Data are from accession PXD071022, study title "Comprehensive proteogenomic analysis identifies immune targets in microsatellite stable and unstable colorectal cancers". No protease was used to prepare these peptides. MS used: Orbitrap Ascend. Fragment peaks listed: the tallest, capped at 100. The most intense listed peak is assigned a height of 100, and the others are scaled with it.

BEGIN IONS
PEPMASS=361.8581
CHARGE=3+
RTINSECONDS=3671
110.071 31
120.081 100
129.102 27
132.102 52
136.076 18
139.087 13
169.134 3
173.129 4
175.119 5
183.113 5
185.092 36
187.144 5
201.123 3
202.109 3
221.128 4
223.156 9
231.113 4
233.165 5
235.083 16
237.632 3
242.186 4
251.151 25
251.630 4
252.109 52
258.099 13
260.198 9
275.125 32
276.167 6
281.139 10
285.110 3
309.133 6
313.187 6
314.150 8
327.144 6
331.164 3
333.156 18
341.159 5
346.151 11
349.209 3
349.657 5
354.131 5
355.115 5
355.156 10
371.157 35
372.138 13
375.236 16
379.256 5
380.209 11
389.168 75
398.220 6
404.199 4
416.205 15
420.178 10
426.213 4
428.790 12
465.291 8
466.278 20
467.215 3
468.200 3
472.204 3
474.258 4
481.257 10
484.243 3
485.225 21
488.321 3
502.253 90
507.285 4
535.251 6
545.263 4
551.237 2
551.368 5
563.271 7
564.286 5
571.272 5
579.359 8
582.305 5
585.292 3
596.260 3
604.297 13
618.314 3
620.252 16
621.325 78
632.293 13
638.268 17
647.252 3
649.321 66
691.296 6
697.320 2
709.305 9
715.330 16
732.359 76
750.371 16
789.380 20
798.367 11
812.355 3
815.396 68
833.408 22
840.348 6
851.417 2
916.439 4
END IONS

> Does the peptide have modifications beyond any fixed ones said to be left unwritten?
No modification to report.

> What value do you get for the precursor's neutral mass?
1082.552 Da, from (m/z − 1.00728) × 3.

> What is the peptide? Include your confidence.
NHHLFTTTI (confident)

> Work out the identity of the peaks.
110.07 (imm. H); 120.08 (imm. F); 132.10 (y1+); 223.16 (HL-CO internal); 235.08 (b2-NH3+); 251.15 (HL internal); 251.63 (b4++); 252.11 (b2+); 275.13 (HH internal); 371.16 (b3-H2O+); 372.14 (b3-NH3+); 389.17 (b3+); 398.22 (HLF internal); 426.21 (b7++); 474.26 (a4+); 484.24 (b4-H2O+); 485.23 (b4-NH3+); 502.25 (b4+); 621.33 (a5+); 632.29 (b5-NH3+); 649.32 (b5+); 732.36 (b6-H2O+); 750.37 (b6+); 833.41 (b7-H2O+); 851.42 (b7+)
Apparently also in the isolation window: FHEHSAMLL, charge 3, m/z 362.18; its peaks: 551.24 (b4+); 638.27 (b5+); 709.31 (b6+); 840.35 (b7+)